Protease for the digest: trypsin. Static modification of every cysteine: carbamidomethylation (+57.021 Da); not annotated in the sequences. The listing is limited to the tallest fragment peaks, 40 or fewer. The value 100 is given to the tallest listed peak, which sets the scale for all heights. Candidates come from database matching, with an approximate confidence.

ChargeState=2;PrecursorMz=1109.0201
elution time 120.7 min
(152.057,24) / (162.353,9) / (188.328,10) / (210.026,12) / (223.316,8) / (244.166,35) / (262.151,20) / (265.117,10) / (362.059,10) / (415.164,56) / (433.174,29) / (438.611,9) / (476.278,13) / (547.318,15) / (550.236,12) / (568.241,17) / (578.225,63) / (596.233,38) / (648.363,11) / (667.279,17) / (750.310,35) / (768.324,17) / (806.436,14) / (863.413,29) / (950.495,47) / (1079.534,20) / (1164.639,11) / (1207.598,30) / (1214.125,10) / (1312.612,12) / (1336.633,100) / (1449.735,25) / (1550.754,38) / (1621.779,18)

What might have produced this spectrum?
(-17.03)-QGYTYATIEQESGASTATISR [confident, 99%]

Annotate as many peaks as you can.
- 1336.633: y13
- 578.225: b5-H2O
- 415.164: b4-H2O
- 950.495: y10
- 1550.754: y15
- 596.233: b5
- 750.310: b7-H2O
- 1207.598: y12
- 433.174: b4
- 1449.735: y14
- 1079.534: y11
- 262.151: y2
- 1621.779: y16
- 768.324: b7
- 568.241: a5
- 667.279: b6
- 547.318: y5
- 806.436: y8
- 476.278: y4
- 648.363: y6
- 265.117: int(YT)

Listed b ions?
b4, b5, b6 and b7.